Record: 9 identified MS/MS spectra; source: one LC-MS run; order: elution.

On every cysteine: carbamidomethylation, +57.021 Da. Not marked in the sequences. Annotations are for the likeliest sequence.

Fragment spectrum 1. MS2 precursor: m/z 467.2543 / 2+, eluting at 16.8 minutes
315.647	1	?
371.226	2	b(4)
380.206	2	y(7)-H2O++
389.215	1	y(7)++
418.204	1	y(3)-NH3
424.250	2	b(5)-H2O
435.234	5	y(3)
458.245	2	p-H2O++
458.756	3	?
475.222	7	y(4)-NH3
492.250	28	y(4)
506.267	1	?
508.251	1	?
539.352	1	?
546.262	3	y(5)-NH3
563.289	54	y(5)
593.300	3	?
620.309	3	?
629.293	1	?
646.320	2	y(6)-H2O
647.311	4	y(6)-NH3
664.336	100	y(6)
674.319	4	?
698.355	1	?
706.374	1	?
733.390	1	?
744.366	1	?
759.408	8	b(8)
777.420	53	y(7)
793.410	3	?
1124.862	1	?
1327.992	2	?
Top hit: GVLTAGPYR
Assignment confidence: 99%
Other candidates: none in contention

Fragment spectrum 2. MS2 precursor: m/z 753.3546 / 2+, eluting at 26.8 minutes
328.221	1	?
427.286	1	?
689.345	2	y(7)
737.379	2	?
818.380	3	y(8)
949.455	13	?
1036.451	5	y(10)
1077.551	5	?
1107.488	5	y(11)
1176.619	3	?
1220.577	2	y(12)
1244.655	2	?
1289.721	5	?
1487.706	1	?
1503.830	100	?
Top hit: DVALASMEGEGVAEK
Assignment confidence: 90%
Other candidates: none in contention

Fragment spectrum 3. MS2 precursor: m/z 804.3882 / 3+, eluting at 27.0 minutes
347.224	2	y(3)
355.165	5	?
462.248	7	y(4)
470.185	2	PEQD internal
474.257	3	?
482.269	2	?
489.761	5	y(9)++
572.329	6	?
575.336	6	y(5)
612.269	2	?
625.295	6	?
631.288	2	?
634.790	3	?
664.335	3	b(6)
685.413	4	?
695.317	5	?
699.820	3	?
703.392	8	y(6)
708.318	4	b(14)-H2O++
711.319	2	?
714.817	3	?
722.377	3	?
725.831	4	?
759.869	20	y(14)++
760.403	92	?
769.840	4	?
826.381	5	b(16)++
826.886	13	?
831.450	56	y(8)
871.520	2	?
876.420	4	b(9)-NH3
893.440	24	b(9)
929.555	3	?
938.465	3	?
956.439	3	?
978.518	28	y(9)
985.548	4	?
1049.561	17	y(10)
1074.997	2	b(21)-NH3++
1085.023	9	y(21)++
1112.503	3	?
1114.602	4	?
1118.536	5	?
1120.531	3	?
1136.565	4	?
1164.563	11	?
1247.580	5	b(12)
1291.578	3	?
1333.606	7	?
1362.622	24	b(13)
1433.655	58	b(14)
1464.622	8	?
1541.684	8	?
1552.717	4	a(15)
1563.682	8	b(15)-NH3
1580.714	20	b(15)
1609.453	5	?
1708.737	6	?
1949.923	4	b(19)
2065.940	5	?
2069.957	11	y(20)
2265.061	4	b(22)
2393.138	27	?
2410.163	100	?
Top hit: IEVANHAGTPEQDAFAGQLDTVK
Assignment confidence: 99%
Other candidates: none in contention

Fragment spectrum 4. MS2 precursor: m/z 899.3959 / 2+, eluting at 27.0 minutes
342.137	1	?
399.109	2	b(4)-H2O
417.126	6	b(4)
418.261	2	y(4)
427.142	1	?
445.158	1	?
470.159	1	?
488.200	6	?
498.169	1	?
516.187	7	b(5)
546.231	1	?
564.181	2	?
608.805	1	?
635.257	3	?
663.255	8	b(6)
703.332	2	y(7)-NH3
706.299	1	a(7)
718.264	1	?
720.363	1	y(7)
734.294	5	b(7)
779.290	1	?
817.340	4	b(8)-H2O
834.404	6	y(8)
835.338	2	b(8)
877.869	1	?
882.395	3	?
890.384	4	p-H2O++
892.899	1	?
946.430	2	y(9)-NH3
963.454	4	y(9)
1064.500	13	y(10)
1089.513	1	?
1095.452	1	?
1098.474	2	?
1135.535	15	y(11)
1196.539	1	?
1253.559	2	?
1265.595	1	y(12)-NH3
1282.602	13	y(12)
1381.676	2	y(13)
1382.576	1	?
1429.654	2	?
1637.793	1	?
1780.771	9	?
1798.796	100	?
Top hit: ADDDVFATENACASIAK
Assignment confidence: 99%
Other candidates: none in contention

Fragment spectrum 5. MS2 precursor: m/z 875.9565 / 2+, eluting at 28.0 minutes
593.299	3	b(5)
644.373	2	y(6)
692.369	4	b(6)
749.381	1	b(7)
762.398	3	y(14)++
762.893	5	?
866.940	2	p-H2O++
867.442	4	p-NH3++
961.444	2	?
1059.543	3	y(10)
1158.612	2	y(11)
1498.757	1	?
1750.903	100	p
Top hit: NIHDLVGQTEPVAVMK
Assignment confidence: 90%
Other candidates: none in contention

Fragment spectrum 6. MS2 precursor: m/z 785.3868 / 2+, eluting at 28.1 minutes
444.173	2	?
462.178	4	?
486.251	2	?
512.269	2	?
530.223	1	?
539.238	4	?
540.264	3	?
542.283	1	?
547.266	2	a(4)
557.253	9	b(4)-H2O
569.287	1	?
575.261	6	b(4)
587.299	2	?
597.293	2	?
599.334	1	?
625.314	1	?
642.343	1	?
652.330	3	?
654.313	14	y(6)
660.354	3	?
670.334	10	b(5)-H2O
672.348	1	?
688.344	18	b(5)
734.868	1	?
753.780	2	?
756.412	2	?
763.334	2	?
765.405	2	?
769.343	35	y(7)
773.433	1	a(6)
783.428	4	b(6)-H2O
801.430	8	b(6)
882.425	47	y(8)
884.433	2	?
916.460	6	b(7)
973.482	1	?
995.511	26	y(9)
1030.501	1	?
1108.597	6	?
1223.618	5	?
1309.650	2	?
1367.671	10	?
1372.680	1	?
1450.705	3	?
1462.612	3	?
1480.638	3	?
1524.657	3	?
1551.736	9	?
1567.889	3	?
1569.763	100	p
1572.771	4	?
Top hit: WYQPIIDPTDKHG
Assignment confidence: 85%
Other candidates: none in contention

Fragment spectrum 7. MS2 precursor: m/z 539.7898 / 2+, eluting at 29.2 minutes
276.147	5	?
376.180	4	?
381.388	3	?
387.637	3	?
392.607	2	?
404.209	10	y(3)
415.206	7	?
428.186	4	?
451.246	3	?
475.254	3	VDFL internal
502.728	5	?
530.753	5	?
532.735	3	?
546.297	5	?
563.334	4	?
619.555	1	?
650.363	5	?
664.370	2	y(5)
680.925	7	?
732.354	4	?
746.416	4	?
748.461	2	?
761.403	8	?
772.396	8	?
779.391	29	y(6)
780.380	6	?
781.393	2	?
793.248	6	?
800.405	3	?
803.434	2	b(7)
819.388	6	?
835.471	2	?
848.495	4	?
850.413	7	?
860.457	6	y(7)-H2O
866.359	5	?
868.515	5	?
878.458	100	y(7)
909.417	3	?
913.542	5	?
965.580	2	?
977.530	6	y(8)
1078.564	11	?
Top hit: TVVDFLQEK
Assignment confidence: 99%
Other candidates: none in contention

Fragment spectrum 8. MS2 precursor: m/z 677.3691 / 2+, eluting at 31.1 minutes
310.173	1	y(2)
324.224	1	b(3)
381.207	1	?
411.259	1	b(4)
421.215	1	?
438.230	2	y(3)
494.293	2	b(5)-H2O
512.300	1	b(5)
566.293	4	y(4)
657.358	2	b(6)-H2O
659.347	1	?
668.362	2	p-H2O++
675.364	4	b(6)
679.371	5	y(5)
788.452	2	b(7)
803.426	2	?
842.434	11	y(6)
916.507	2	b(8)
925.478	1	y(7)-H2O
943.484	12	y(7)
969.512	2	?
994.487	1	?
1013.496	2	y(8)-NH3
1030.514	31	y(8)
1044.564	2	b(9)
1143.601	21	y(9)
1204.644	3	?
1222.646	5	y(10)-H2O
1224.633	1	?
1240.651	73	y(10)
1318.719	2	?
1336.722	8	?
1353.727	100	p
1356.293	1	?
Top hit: LPLSTYLQQYK
Assignment confidence: 99%
Other candidates: none in contention

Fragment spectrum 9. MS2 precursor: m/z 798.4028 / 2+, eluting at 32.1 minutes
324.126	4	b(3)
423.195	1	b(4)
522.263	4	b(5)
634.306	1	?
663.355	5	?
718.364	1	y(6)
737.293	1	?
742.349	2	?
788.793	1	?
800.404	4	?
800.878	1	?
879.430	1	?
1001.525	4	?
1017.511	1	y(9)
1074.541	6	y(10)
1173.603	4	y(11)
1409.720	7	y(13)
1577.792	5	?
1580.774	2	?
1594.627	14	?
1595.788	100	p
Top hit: DAHVVGDAISDLVER
Assignment confidence: 90%
Other candidates: none in contention

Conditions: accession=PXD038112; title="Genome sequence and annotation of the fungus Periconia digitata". Taxon: Periconia digitata. The peptides come from proteins digested with trypsin. For these measurements the instrument was timsTOF Pro.